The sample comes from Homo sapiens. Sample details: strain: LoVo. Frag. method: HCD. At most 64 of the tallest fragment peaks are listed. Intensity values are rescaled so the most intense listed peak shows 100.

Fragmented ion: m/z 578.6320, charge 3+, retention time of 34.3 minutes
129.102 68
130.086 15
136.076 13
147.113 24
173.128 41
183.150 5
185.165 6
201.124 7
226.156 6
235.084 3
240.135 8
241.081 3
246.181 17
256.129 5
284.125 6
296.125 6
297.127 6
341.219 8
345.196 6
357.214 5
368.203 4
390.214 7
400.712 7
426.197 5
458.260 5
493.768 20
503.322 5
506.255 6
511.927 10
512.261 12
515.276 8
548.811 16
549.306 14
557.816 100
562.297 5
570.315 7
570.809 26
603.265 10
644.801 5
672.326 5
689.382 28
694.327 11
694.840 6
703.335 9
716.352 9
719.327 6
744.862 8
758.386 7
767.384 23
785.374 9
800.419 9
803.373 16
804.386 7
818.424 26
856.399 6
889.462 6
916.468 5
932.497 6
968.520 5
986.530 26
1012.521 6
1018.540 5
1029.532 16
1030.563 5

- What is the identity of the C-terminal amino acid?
  K (lysine).

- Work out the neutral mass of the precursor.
  Subtract 1.00728 from the m/z and multiply the result by 3: 1732.874 Da.

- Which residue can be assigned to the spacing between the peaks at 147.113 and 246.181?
  Between the peaks lies a gap of 99.068, matching valine (V), for which the residue mass is 99.068.

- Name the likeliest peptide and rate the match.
  1) SLKEEESIEGEKEVK (secure)

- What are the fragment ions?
  147.11 = y_1, 246.18 = y_2, 503.32 = y_4, 689.38 = y_6, 345.20 = y_6^2, 818.42 = y_7, 1018.54 = y_9, 703.34 = y_12^2, 767.38 = y_13^2, 511.93 = y_13^3, 201.12 = b_2, 458.26 = b_4, 716.35 = b_6, 803.37 = b_7, 916.47 = b_8, 744.86 = b_13^2, 129.10 = y_1-H2O, 130.09 = y_1-NH3, 357.21 = y_3-H2O, 800.42 = y_7-H2O, 400.71 = y_7-H2O^2, 694.33 = y_12-H2O^2, 758.39 = y_13-H2O^2, 785.37 = b_7-H2O, 173.13 = a_2, 512.26 = y_13^3 M+1